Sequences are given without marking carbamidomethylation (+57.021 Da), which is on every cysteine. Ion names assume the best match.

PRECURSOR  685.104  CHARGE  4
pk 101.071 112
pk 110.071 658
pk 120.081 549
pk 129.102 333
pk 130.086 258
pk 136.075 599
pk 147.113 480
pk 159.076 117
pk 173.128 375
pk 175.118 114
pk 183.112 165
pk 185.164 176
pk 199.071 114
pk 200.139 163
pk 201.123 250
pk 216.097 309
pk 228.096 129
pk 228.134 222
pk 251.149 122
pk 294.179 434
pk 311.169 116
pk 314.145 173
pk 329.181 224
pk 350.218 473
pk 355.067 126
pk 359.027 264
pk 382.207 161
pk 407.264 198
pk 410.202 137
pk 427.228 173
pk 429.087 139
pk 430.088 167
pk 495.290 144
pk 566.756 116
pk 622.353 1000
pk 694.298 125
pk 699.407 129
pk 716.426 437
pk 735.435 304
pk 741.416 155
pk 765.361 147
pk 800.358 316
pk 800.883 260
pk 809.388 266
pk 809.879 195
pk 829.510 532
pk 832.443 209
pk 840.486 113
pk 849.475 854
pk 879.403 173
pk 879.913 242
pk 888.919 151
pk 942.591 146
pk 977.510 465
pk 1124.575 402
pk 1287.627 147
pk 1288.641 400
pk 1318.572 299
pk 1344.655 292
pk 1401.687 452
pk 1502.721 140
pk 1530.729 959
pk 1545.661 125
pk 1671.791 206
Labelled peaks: {"147.11": "y1", "294.18": "y2", "407.26": "y3", "622.35": "y5", "735.44": "y6", "849.48": "y7", "350.22": "b3", "977.51": "b8", "1124.58": "b9", "1287.63": "b10", "1344.66": "b11", "1401.69": "b12", "1530.73": "b13", "809.39": "b14++", "129.10": "y1-H2O", "130.09": "y1-NH3", "832.44": "y7-NH3", "716.43": "b6-H2O", "800.88": "b14-NH3++", "1671.79": "b15-NH3", "879.40": "b16-H2O++", "879.91": "b16-NH3++", "185.16": "a2", "1502.72": "a13", "159.08": "internal-SA", "173.13": "internal-SL-CO", "183.11": "internal-SL-H2O", "200.14": "internal-LN-CO", "201.12": "internal-SL", "216.10": "internal-SQ", "228.13": "internal-LN", "251.15": "internal-LH", "311.17": "internal-LSQ-H2O", "329.18": "internal-LSQ", "101.07": "Imm-Q", "110.07": "Imm-H", "120.08": "Imm-F", "136.08": "Imm-Y"}
Sequences that fit:
- VLHIDRQDFYGGESASLNLSQLFK (99%)
Mods: none | Molecular formula: C123H189N33O38 | Calculated monoisotopic mass: 2736.3871 Da | Share of listed intensity explained: 73% | Cleavages seen: 14 of 23 | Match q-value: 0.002 | Source protein: Rab GDP dissociation inhibitor (DASC09_040620, A0AAV5QQ44)

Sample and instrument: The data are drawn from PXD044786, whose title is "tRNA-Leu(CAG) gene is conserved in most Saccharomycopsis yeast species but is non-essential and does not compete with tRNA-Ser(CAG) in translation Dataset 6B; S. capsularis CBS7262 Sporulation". The sample was prepared from Saccharomycopsis capsularis. Recorded for this sample: strain: CBS7262; material: cells; treatment: sporulation conditions; medium: YM agar; time: 24 days at 25°C. Enzymatic digestion was performed using trypsin. Spectrometer: Q Exactive. Fragments with a clear isotope pattern were recalculated as singly charged ions.